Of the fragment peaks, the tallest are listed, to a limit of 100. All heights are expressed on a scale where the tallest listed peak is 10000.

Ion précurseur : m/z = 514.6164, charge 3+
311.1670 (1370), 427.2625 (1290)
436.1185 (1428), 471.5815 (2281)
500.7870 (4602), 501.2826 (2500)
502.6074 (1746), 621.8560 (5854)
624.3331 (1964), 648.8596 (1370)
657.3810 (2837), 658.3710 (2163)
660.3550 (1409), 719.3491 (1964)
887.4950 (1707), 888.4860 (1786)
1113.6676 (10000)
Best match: GGNAEILNLDEIRK - 0.90
Chemical formula: C65H112N20O23 | Monoisotopic mass: 1540.8209 Da | Error: +4.2 ppm | Share of listed intensity explained: 60% | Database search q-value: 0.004 | From protein: Uncharacterized protein (A0A6M4B741) | Cleavage: one end was not made by the enzyme | Order taken from the database: G1-N3, N8-L9, D10-K14
Peak assignments: y_5 = 660.3550, y_7 = 887.4950, y_8^2 = 500.7870, y_9 = 1113.6676, y_10^2 = 621.8560, y_11^2 = 657.3810, y_11-17^2 = 648.8596

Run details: For digestion, trypsin was used. Instrument: timsTOF HT.